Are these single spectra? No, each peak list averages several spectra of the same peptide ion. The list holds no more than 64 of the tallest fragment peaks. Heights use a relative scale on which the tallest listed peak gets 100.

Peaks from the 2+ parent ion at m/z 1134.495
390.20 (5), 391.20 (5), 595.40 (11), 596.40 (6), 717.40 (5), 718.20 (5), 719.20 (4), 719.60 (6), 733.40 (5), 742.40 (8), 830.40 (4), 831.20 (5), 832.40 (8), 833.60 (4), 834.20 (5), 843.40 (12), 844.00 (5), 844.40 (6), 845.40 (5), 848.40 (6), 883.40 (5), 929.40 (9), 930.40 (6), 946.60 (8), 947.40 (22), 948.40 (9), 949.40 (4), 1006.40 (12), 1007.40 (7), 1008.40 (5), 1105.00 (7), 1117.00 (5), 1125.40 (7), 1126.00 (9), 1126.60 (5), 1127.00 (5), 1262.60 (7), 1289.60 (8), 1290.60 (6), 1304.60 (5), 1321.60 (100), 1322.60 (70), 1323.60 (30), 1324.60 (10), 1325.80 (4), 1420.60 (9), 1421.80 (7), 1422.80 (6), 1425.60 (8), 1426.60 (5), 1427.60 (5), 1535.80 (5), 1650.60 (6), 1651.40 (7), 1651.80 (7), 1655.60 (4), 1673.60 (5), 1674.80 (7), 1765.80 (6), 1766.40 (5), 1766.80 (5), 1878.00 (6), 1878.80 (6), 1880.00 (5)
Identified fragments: 391.20 [y3 +TDR] | 595.40 [y5 +GF] | 742.40 [y6 +F] | 843.40 [y7 +T] | 1006.40 [y8 +Y] | 1321.60 [y11 +PSM] | 1420.60 [y12 +V] | 1535.80 [y13 +D] | 1650.60 [y14 +D] | 1765.80 [y15 +D] | 883.40 [y15++] | 390.20 [b3 +M(ox)EI] | 733.40 [b6 +IDD] | 848.40 [b7 +D] | 947.40 [b8 +V] | 1262.60 [b11 +PSM] | 1425.60 [b12 +Y] | 1673.60 [b14 +TF] | 1304.60 [y11-NH3] | 830.40 [b7-H2O] | 929.40 [b8-H2O] | 596.40 [y5 isotope] | 948.40 [b8 isotope] | 1007.40 [y8 isotope] | 1322.60 [y11 isotope] | 1426.60 [b12 isotope] | 1651.40 [y14 isotope]
Putative IDs:
#1 M(ox)EIIDDDVPSMYTFGFTDR - confident
Modified residues: oxidation on M1 | Elemental formula: C99H146N22O35S2 | Monoisotopic mass: 2266.9762 Da | Explained intensity: 60% | Backbone bonds with an ion: 11 of 18 | Order taken from the database: M1-I3, P9-M11, G15-F16, T17-R19

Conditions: This sample is of Danio rerio origin. Note that fragmentation was by CID. Fragment m/z values are accurate only to about 0.5.